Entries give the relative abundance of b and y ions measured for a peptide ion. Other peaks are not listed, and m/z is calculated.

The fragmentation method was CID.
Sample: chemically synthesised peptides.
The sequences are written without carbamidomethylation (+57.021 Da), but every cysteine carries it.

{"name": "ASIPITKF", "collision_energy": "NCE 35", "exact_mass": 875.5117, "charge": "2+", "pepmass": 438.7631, "m_z": [159.076, 166.086, 254.660, 272.160, 294.181, 303.186, 356.224, 359.729, 395.229, 482.297, 508.313, 583.345, 605.366, 711.440, 718.450], "height": [2, 9, 39, 7, 3, 13, 8, 17, 3, 2, 1, 4, 100, 12, 5], "assignment": ["b2", "y1", "y4++", "b3", "y2", "y5++", "b7++", "y6++", "y3", "b5", "y4", "b6", "y5", "b7", "y6"]}

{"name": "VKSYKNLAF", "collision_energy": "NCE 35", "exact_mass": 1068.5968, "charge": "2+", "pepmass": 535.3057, "m_z": [166.086, 228.171, 237.123, 315.203, 378.208, 417.248, 421.724, 452.766, 464.250, 478.266, 485.771, 592.345, 606.361, 720.404, 755.409, 833.488, 842.441, 904.525], "height": [7, 21, 5, 4, 1, 3, 4, 99, 2, 13, 22, 5, 10, 7, 10, 16, 100, 20], "assignment": ["y1", "b2", "y2", "b3", "y6++", "b7++", "y7++", "b8++", "y4", "b4", "y8++", "y5", "b5", "b6", "y6", "b7", "y7", "b8"]}

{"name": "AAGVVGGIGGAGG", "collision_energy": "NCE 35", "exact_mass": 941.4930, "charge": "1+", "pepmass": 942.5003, "m_z": [299.171, 318.141, 398.240, 431.225, 455.261, 488.246, 512.283, 545.268, 625.367, 644.336, 682.388, 739.410, 743.405, 800.426, 810.447, 867.468], "height": [1, 3, 3, 3, 4, 9, 7, 44, 46, 23, 15, 18, 57, 16, 100, 33], "assignment": ["b4", "y5", "b5", "y6", "b6", "y7", "b7", "y8", "b8", "y9", "b9", "b10", "y10", "y11", "b11", "b12"]}

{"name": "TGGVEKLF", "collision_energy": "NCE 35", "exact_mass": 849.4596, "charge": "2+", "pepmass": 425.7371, "m_z": [159.076, 166.086, 216.098, 279.170, 286.656, 315.166, 318.192, 343.198, 346.703, 375.213, 407.265, 444.209, 536.308, 572.304, 635.376, 685.388, 692.398, 749.419], "height": [21, 65, 18, 13, 43, 40, 2, 10, 8, 9, 32, 7, 98, 12, 12, 100, 56, 11], "assignment": ["b2", "y1", "b3", "y2", "b6++", "b4", "y5++", "b7++", "y6++", "y7++", "y3", "b5", "y4", "b6", "y5", "b7", "y6", "y7"]}

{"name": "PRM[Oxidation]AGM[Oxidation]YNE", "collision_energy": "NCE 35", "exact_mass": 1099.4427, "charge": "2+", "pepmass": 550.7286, "m_z": [254.161, 262.103, 338.649, 401.197, 420.181, 425.167, 472.234, 477.202, 502.202, 529.255, 676.291, 839.354, 847.296, 953.397], "height": [5, 7, 4, 4, 5, 9, 9, 100, 5, 9, 21, 21, 4, 5], "assignment": ["b2", "y2", "b6++", "b3", "b7++", "y3", "b4", "b8++", "y8++", "b5", "b6", "b7", "y7", "b8"]}

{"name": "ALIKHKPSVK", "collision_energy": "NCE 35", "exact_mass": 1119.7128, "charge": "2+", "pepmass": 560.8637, "m_z": [185.128, 246.181, 279.684, 298.213, 333.213, 348.214, 394.761, 412.261, 426.307, 430.266, 468.803, 487.811, 525.345, 691.461, 695.420, 788.514, 823.515, 936.599, 974.615], "height": [23, 1, 1, 23, 1, 19, 8, 49, 10, 88, 58, 91, 23, 47, 100, 3, 22, 5, 27], "assignment": ["b2", "y2", "y5++", "b3", "y3", "y6++", "b7++", "y7++", "b4", "y4", "y8++", "b9++", "y9++", "b6", "y6", "b7", "y7", "y8", "b9"]}

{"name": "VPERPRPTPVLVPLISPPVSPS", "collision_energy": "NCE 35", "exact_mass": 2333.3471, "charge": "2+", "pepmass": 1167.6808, "m_z": [482.272, 486.256, 583.309, 621.870, 670.341, 671.404, 719.930, 735.426, 776.472, 832.479, 876.530, 896.509, 925.057, 933.526, 973.583, 993.562, 1005.099, 1023.117, 1030.579, 1066.633, 1069.620, 1092.630, 1115.160, 1118.147, 1129.648, 1242.732, 1341.800, 1551.937, 1665.021, 1752.053, 1756.037, 1853.089], "height": [7, 2, 47, 4, 7, 7, 3, 5, 6, 8, 9, 1, 3, 1, 8, 11, 100, 18, 2, 20, 23, 3, 19, 7, 3, 3, 10, 2, 4, 3, 1, 10], "assignment": ["b4", "y5", "y6", "b11++", "y7", "b12++", "b13++", "b6", "b14++", "b7", "b16++", "y9", "b17++", "b8", "b18++", "y10", "y19++", "b19++", "b9", "b20++", "y20++", "y11", "b21++", "y21++", "b10", "b11", "b12", "b14", "b15", "b16", "y17", "y18"]}

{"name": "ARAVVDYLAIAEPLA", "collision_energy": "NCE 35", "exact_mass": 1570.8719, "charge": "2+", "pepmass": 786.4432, "m_z": [300.192, 429.234, 497.319, 500.271, 536.811, 572.330, 612.346, 613.356, 684.393, 685.377, 741.919, 775.410, 888.494, 959.531, 960.540, 1072.615, 1075.567, 1143.652, 1174.635, 1272.695, 1273.704], "height": [53, 12, 3, 16, 3, 4, 4, 13, 10, 21, 19, 3, 15, 26, 13, 87, 2, 40, 1, 100, 63], "assignment": ["y3", "y4", "b5", "y5", "b10++", "b11++", "b6", "y6", "y7", "b13++", "b14++", "b7", "b8", "b9", "y9", "b10", "y10", "b11", "y11", "b12", "y12"]}

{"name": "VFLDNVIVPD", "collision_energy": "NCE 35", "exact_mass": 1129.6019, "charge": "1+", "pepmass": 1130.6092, "m_z": [589.298, 688.366, 771.388, 801.451, 884.472, 900.519, 997.572], "height": [3, 5, 1, 12, 5, 100, 7], "assignment": ["b5", "b6", "y7", "b7", "y8", "b8", "b9"]}

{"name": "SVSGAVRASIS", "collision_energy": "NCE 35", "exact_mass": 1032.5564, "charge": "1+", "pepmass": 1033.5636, "m_z": [402.198, 501.267, 533.304, 632.373, 657.368, 703.410, 728.405, 760.431, 815.437, 847.463, 928.521, 946.532], "height": [2, 3, 3, 2, 30, 3, 5, 8, 22, 6, 100, 47], "assignment": ["b5", "b6", "y5", "y6", "b7", "y7", "b8", "y8", "b9", "y9", "b10", "y10"]}

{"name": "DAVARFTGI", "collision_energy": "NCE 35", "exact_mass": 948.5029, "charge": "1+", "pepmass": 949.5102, "m_z": [513.278, 593.341, 660.346, 664.378, 763.446, 818.416, 834.483], "height": [6, 1, 1, 2, 2, 3, 100], "assignment": ["b5", "y5", "b6", "y6", "y7", "b8", "y8"]}

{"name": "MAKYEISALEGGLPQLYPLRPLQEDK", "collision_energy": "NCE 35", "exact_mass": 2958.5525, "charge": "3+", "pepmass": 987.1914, "m_z": [331.180, 365.193, 391.182, 443.243, 494.243, 499.785, 504.265, 519.241, 548.311, 597.297, 623.286, 625.808, 629.843, 632.325, 686.385, 729.378, 730.876, 736.370, 750.414, 794.906, 798.941, 823.402, 851.448, 855.483, 883.994, 885.479, 894.439, 912.504, 932.979, 977.026, 998.563, 1007.523, 1033.568, 1038.048, 1069.086, 1095.616, 1112.602, 1116.098, 1136.566, 1164.625, 1169.144, 1193.587, 1233.666, 1250.609, 1258.679, 1315.197, 1349.717, 1363.693, 1371.763, 1379.245, 1407.231, 1414.763, 1460.745, 1499.822, 1596.874, 1701.888, 1824.001, 1864.951], "height": [2, 1, 2, 1, 11, 3, 3, 3, 7, 2, 9, 5, 5, 5, 3, 12, 5, 25, 4, 3, 66, 13, 15, 14, 22, 14, 23, 88, 8, 31, 2, 17, 55, 5, 16, 28, 100, 3, 19, 2, 57, 6, 54, 12, 15, 89, 14, 21, 5, 10, 6, 3, 2, 1, 8, 2, 2, 4], "assignment": ["b3", "y6++", "y3", "y7++", "b4", "y8++", "b9++", "y4", "y9++", "b11++", "b5", "b12++", "y10++", "y5", "y11++", "y6", "b14++", "b6", "y12++", "b15++", "y13++", "b7", "b16++", "y14++", "y15++", "y7", "b8", "y16++", "b17++", "y17++", "y8", "b9", "y18++", "b19++", "y19++", "y9", "y20++", "b20++", "b10", "b21++", "y21++", "b11", "y22++", "b12", "y10", "y23++", "b24++", "b13", "y11", "y24++", "b25++", "y25++", "b14", "y12", "y13", "b16", "y16", "b17"]}